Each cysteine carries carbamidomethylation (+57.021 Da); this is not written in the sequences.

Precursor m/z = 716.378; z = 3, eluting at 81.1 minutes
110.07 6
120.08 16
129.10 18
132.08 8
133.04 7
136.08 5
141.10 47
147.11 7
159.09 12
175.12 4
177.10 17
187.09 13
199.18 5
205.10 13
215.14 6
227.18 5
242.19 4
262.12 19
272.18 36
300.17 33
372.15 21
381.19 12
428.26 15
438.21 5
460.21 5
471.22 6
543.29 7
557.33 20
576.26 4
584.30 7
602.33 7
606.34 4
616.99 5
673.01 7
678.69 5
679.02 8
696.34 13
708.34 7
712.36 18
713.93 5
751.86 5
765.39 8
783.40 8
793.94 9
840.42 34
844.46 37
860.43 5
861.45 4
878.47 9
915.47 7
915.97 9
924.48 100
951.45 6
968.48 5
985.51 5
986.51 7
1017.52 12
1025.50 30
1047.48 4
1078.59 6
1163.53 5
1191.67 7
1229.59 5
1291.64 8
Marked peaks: F immonium (120.08); y1-H2O (129.10); C(cam) immonium (133.04); y1 (147.11); W immonium (159.09); a2 (272.18); b2 (300.17); b3 (460.21); y5 (557.33); y16 3+ (678.69); y16 3+ isotope (679.02); y12 2+ (713.93); y13 2+ (793.94); y14 2+ (844.46); y15-H2O 2+ (915.47); y15-NH3 2+ (915.97); y15 2+ (924.48); y16 2+ (1017.52)
Match: LWCTCFRPELVKPALEK
Confidence: strong
Mods: only the fixed ones | Explained intensity: 43% | Source protein: Aldo-keto reductase family 1 member C13 (Akr1c13, Q8VC28) | Residues: 85-101 | Observed mass: 2146.112 Da
Probably co-isolated: GFGFGQGAGALVHSE, charge 2, m/z 717.34; its peaks: b2 (205.10); b3 (262.12); y3 (372.15); y4 (471.22); y5 (584.30); y7 (712.36); y8 (783.40); y9 (840.42); y10 (968.48); y11 (1025.50); y13 (1229.59)

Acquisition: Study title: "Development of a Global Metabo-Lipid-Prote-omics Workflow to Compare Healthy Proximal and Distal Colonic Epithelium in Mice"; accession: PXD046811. The sample was sourced from Mus musculus. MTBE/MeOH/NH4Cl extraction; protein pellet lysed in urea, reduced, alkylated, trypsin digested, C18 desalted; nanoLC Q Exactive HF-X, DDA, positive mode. Digested with trypsin. Which instrument and fragmentation? Q Exactive HF-X and HCD.